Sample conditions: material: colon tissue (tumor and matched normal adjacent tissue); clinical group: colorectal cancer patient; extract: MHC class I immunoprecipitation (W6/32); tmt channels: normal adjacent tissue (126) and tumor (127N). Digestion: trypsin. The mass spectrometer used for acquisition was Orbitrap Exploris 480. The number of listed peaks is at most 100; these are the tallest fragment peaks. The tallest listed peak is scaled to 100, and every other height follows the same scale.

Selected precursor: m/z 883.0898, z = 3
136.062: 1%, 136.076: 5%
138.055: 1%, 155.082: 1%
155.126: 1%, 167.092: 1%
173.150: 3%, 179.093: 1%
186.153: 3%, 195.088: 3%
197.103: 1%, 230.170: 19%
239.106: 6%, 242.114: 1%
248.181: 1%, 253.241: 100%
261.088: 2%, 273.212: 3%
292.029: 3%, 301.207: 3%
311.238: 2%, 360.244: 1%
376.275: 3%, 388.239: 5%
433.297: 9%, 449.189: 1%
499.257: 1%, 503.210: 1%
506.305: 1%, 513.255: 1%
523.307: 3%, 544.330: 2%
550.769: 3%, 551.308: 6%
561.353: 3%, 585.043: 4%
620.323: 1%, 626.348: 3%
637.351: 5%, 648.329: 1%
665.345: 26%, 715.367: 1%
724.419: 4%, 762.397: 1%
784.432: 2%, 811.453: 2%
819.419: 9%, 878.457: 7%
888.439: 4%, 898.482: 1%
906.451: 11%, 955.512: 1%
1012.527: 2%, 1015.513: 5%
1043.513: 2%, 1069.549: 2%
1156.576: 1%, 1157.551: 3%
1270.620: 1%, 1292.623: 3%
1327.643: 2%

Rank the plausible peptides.
(tmt)-ASYNPGSHGGYGGGSGGGSSYQGK(tmt), secure

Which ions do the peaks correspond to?
imm(Y): 136.076
intact tag: 230.170
internal-PGS: 242.114
a_1: 273.212
b_1: 301.207
a_2: 360.244
y_1: 376.275
b_2: 388.239
y_2: 433.297
b_8-H2O(2+): 513.255
a_3: 523.307
y_3-NH3: 544.330
b_9(2+): 550.769
y_3: 561.353
a_4: 637.351
b_4: 665.345
y_4: 724.419
b_5: 762.397
y_5: 811.453
b_6: 819.419
a_7: 878.457
b_7-H2O: 888.439
y_6: 898.482
b_7: 906.451
y_7: 955.512
y_8: 1012.527
a_8: 1015.513
b_8: 1043.513
y_9: 1069.549
y_10: 1156.576
b_10: 1157.551
y_12: 1270.620
y_13: 1327.643

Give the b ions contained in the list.
b1, b2, b4, b5, b6, b7, b8, b9 and b10.

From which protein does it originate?
Interleukin enhancer-binding factor 3 (ILF3, Q12906), residues 826 to 849.

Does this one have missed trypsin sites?
None present.